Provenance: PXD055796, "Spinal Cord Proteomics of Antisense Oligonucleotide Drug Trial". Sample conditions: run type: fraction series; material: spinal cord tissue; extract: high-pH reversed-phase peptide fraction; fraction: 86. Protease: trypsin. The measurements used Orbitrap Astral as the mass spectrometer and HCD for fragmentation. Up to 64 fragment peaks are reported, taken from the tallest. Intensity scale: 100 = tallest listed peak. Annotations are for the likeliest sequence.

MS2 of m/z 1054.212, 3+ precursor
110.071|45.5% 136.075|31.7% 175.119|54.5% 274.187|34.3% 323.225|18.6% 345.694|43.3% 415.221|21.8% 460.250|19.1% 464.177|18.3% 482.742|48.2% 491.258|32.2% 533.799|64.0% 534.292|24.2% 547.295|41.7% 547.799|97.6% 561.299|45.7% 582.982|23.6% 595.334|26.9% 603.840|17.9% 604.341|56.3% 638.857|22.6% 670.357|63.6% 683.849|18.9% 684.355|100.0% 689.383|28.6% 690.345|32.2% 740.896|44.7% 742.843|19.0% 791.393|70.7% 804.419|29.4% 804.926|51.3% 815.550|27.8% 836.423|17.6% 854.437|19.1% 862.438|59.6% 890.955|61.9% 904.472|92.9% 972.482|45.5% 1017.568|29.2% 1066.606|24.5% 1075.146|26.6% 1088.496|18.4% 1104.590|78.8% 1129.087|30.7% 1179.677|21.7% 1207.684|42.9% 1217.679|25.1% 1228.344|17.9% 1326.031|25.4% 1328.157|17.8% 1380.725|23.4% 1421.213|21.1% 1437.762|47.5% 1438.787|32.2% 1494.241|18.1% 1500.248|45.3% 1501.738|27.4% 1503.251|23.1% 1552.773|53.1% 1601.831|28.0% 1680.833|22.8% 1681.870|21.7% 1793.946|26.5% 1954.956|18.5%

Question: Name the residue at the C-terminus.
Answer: R (arginine).

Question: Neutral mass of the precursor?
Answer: Mass (neutral) 3159.614 Da, computed as (m/z − 1.00728) × 3.

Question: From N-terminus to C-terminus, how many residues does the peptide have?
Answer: It contains 24 residues.

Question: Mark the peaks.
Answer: y1 175.119, y2 274.187, y4 460.250, y5 561.299, y6 690.345, y7 791.393, y8 904.472, y9 1017.568, y10 1104.590, y11 1217.679, y12 1380.725, y13 1437.762, y14 1552.773, y15 1680.833, y16 1793.946, b3^2 345.694, b5^2 491.258, b6^2 547.799, b7 1207.684, b7^2 604.341, b8^2 684.355, b9^2 740.896, b10^2 804.926, b11^2 862.438, b12^2 890.955, b13^2 972.482, b16^2 1129.087, b4-NH3 836.423, b5-NH3^2 482.742, b7-H2O^2 595.334, a7 1179.677, QDGY internal 464.177, immonium Y 136.075

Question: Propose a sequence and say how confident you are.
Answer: [+304.2071]-RNDYQLIC[+57.0215]IQDGYLSLLTETGEVR
Est. probability: 0.99

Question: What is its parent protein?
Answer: Eukaryotic translation initiation factor 5A-2 (EIF5A2, Q9GZV4), residues 86 to 109.

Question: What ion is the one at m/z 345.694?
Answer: m/z 345.694 is b3^2: the first 3 residues (RND), charge 2+.